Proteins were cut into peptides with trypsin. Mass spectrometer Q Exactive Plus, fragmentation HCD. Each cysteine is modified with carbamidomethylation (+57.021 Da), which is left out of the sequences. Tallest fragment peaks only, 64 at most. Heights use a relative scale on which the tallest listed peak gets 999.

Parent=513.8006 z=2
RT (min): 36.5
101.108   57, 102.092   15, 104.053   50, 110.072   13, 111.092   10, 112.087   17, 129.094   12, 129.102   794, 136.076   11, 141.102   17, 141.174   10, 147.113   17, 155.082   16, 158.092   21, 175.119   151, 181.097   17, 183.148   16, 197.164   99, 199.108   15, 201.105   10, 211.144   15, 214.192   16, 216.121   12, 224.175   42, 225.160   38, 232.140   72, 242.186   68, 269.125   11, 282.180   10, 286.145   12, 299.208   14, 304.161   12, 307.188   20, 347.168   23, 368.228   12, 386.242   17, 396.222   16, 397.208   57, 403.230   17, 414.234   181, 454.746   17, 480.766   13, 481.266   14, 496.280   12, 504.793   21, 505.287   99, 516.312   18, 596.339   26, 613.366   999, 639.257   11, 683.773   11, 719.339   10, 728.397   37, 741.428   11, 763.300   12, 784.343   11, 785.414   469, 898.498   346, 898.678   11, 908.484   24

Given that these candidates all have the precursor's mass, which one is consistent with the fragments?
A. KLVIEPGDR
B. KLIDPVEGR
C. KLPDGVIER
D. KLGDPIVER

(D)
Match counts for b and y ions: 5 for A, 5 for B, 6 for C and 12 for D.

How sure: 99%
Annotated peaks:
y1	175.119
y2	304.161
y3	403.230
y4	516.312
y5	613.366
y5 2+	307.188
y6	728.397
y7	785.414
y8	898.498
b2	242.186
b3	299.208
b4	414.234
y1-NH3	158.092
y5-NH3	596.339
b2-H2O	224.175
b2-NH3	225.160
b3-NH3	282.180
b4-H2O	396.222
b4-NH3	397.208
b4-NH3 2+	199.108
a1	101.108
a2	214.192
a4	386.242
precursor-H2O 2+	504.793
precursor-NH3 2+	505.287
int PI-CO	183.148
int PI	211.144
immonium R-NH3	112.087